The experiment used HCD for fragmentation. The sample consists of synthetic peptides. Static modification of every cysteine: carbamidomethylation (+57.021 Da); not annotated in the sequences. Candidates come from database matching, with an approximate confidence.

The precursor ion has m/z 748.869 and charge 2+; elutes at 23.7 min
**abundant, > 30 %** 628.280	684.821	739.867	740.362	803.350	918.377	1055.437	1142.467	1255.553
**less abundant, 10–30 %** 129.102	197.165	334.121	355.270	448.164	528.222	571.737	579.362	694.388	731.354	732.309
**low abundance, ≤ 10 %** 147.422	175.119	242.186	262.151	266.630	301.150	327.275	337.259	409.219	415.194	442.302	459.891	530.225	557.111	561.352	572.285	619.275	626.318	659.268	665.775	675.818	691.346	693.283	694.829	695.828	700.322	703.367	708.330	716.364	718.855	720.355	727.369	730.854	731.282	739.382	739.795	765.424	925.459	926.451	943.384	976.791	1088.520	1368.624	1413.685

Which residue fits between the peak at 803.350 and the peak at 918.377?
Gap 115.027: aspartate (D), residue mass 115.027.

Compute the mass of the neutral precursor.
In daltons, 1495.723, from (m/z − 1.00728) × 2.

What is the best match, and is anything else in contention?
KILSHDACYFSR
Assignment confidence: near certain, 99%

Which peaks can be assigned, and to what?
- 175.119: y1
- 262.151: y2
- 409.219: y3
- 572.285: y4
- 732.309: y5
- 803.350: y6
- 918.377: y7
- 1055.437: y8
- 528.222: y8²⁺
- 1142.467: y9
- 571.737: y9²⁺
- 1255.553: y10
- 628.280: y10²⁺
- 1368.624: y11
- 684.821: y11²⁺
- 242.186: b2
- 355.270: b3
- 442.302: b4
- 579.362: b5
- 694.388: b6
- 765.424: b7
- 925.459: b8
- 1088.520: b9
- 619.275: y10-H2O²⁺
- 675.818: y11-H2O²⁺
- 337.259: b3-H2O
- 561.352: b5-H2O
- 327.275: a3
- 739.867: prec-H2O²⁺
- 740.362: prec-NH3²⁺

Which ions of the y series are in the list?
y1, y2, y3, y4, y5, y6, y7, y8, y9, y10 and y11.

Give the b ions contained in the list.
b2, b3, b4, b5, b6, b7, b8 and b9.